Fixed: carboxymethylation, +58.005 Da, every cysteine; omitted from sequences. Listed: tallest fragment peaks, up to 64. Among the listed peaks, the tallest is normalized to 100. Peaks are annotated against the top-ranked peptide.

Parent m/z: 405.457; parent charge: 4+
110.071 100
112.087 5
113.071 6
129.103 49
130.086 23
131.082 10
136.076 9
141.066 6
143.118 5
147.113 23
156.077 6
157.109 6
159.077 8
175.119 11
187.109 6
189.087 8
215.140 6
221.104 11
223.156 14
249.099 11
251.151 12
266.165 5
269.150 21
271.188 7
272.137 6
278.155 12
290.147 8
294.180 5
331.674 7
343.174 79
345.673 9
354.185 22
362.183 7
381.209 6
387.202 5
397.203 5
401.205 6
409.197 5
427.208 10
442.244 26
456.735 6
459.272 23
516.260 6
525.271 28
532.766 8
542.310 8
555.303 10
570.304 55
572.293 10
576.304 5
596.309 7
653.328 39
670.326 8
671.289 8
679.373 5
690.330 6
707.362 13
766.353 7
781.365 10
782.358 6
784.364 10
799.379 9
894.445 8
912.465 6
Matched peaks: 110.071 immonium H; 112.087 immonium R-NH3; 129.103 y(1)-H2O; 130.086 y(1)-NH3; 147.113 y(1); 223.156 internal HL-CO; 251.151 internal HL; 266.165 y(2)-H2O; 269.150 y(4)-H2O++; 272.137 internal DR; 278.155 y(4)++; 343.174 b(3); 345.673 b(6)-NH3++; 354.185 b(6)++; 401.205 precursor-NH3++++; 409.197 internal DRH; 442.244 b(4); 456.735 y(7)++; 516.260 y(8)-H2O++; 532.766 b(9)++; 542.310 a(5); 555.303 y(4); 570.304 b(5); 670.326 y(5); 690.330 b(6)-NH3; 707.362 b(6); 781.365 y(6)-H2O; 799.379 y(6); 894.445 y(7)-H2O; 912.465 y(7)
Best hit: RADVQHLEDDRHK
How sure: 0.99
Elemental formula: C66H107N25O23; Matched intensity: 64%; Bond coverage: 8 of 12; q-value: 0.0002; Organism: Homo sapiens; Neutral mass: 1617.799 Da; Order taken from the database: R1-D3, D10-H12

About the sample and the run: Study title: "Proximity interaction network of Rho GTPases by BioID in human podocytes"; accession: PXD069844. Source organism: Homo sapiens. Sample details: material: immortalized podocytes, streptavidin pulldown; treatment: BioID bait Rac1; genotype: wild type. Digestion protease: trypsin. Analysis was carried out on Orbitrap Fusion.